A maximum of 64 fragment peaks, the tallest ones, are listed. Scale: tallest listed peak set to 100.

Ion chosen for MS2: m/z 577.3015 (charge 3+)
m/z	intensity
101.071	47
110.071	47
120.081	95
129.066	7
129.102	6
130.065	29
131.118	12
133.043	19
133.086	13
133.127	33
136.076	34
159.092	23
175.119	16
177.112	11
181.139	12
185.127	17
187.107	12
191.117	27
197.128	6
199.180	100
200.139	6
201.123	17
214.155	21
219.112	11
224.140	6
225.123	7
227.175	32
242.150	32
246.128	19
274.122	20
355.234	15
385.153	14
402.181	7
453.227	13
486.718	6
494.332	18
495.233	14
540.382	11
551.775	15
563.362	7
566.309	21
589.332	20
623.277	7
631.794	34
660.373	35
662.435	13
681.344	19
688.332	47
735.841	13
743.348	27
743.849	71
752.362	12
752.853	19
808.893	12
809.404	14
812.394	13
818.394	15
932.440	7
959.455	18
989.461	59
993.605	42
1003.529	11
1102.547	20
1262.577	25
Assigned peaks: 101.07 -> immonium Q, 110.07 -> immonium H, 120.08 -> immonium F, 133.04 -> immonium C(cam), 175.12 -> y1, 199.18 -> a2, 214.16 -> int(LQ-CO), 227.18 -> b2, 242.15 -> int(LQ), 246.13 -> int(LC[Carbamidomethyl]-CO), 274.12 -> int(LC[Carbamidomethyl]), 355.23 -> b3, 402.18 -> int(QLC[Carbamidomethyl]), 453.23 -> y3, 486.72 -> y8-NH3^2+, 495.23 -> y8^2+, 551.78 -> y9^2+, 566.31 -> y4, 623.28 -> y10-NH3^2+, 631.79 -> y10^2+, 681.34 -> y5, 688.33 -> y11^2+, 743.35 -> y12-H2O^2+, 743.85 -> y12-NH3^2+, 752.36 -> y12^2+, 818.39 -> y6, 932.44 -> y7, 989.46 -> y8, 1102.55 -> y9, 1262.58 -> y10
Suggested sequence: ILQLC[Carbamidomethyl]IGNHDLFMR (0.99)
Modified residues: carbamidomethylation on C5
Formula: C76H124N22O20S2
Intensity explained: 62%
Protein's organism: Homo sapiens

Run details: Species sampled: Homo sapiens. Conditions of this sample: extract: diGly (K-epsilon-GG) ubiquitin remnant enrichment; method: triplex SILAC (light/medium/heavy), basic reversed-phase fractionation, Q Exactive; silac mix: light lenalidomide 1 uM, medium lenalidomide 0.1 uM, heavy DMSO; fraction: 1. The spectra were recorded with HCD fragmentation.